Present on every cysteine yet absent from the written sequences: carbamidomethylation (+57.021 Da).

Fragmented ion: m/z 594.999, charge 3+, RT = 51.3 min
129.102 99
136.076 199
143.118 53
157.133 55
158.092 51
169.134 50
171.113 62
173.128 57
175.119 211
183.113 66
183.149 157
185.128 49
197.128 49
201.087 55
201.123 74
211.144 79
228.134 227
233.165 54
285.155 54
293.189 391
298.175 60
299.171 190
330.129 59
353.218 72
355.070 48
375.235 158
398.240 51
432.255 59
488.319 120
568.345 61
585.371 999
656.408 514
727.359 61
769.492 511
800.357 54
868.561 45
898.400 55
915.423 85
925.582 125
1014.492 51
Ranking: {"LNAVAEEMGVIAPISLR": "near certain, 99%"}
Modified residues: none | Elemental formula: C78H135N21O24S | Monoisotopic mass: 1781.9710 Da | Intensity explained: 87% | Bonds covered: 12 of 16 | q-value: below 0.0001 | Protein match: Diaminopimelate decarboxylase (lysA, B6EP84) | Protein positions: 134-150 | Organism: Aliivibrio salmonicida | Neutral mass: 1781.975 Da
Annotation: AV-CO internal 143.118; IA-CO internal 157.133; y1-NH3 158.092; AV internal 171.113; IS-CO internal 173.128; y1 175.119; IS-H2O internal 183.113; PI-CO internal 183.149; IA internal 185.128; AE internal 201.087; IS internal 201.123; PI internal 211.144; b2 228.134; NAV internal 285.155; y5²⁺ 293.189; PIS internal 298.175; b3 299.171; AEE internal 330.129; y3 375.235; b4 398.240; y4 488.319; y5-NH3 568.345; y5 585.371; y6 656.408; b7 727.359; y7 769.492; y8 868.561; b9-NH3 898.400; b9 915.423; y9 925.582; b10 1014.492

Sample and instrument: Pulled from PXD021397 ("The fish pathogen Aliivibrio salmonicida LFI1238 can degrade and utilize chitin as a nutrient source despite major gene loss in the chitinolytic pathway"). Sample origin: Aliivibrio salmonicida LFI1238. Sample details: strain: LFI1238; medium: minimal medium with 1% beta-chitin as sole carbon source; time: mid-exponential phase. Cleaved with trypsin. The fragmentation method was HCD, and the measurements were made on Q Exactive.